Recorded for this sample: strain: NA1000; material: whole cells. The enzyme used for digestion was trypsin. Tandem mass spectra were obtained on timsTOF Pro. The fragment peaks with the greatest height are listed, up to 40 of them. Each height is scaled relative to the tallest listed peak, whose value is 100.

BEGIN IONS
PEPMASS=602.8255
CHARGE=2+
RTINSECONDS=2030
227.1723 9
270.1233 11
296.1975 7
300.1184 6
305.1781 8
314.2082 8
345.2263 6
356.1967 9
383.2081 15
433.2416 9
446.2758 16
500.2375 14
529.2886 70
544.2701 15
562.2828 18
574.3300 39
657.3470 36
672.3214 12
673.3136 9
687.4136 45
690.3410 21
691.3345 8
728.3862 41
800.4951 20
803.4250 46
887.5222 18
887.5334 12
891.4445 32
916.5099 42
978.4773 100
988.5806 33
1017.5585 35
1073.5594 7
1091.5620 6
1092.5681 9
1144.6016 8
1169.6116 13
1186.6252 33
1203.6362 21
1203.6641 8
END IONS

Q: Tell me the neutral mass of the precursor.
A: That works out to 1203.636 Da: (m/z − 1.00728) × 2.

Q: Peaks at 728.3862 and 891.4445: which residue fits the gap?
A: Measured gap 163.0583 versus residue mass 163.0633: a match to tyrosine (Y).

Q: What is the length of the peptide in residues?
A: The peptide is 10 residues long.

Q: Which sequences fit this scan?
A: ILSYAQPAWR (0.99)

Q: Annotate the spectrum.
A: 978.4773 -> y8; 529.2886 -> y4; 728.3862 -> y6; 657.3470 -> y5; 891.4445 -> y7; 227.1723 -> b2; 314.2082 -> b3; 296.1975 -> b3-H2O; 1073.5594 -> y9-H2O; 1091.5620 -> y9

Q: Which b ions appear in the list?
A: b2 and b3.